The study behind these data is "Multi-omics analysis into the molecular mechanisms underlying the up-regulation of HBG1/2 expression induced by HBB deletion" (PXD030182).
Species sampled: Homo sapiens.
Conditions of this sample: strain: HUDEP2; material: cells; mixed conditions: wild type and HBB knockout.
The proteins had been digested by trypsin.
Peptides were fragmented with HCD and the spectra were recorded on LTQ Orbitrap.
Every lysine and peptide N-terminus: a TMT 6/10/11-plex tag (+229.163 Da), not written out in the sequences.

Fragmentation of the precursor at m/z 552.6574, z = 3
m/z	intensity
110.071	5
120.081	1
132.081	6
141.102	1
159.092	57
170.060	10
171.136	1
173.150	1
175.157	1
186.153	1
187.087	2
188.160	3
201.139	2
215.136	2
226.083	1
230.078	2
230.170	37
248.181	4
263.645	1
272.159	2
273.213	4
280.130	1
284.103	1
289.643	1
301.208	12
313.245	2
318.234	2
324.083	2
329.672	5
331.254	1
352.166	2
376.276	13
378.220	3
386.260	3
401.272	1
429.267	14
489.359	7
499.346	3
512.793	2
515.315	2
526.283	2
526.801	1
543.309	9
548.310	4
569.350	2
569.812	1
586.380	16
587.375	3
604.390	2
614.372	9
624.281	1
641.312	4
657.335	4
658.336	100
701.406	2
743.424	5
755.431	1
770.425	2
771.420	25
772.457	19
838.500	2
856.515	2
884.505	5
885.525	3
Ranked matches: {"AQNDLIWN[-17.0265]IK": "moderate"}
Identified fragments:
159.092	W immonium
230.078	internal-ND
230.170	tag ion
273.213	a(1)
284.103	internal-WN[-17.0265]
301.208	b(1)
376.276	y(1)
378.220	y(4)-NH3++
401.272	a(2)
429.267	b(2)
489.359	y(2)
515.315	a(3)
526.283	b(3)-NH3
543.309	b(3)
569.350	y(3)-NH3
586.380	y(3)
641.312	b(4)-NH3
658.336	b(4)
743.424	a(5)
755.431	y(4)-NH3
771.420	b(5)
772.457	y(4)
856.515	a(6)
884.505	b(6)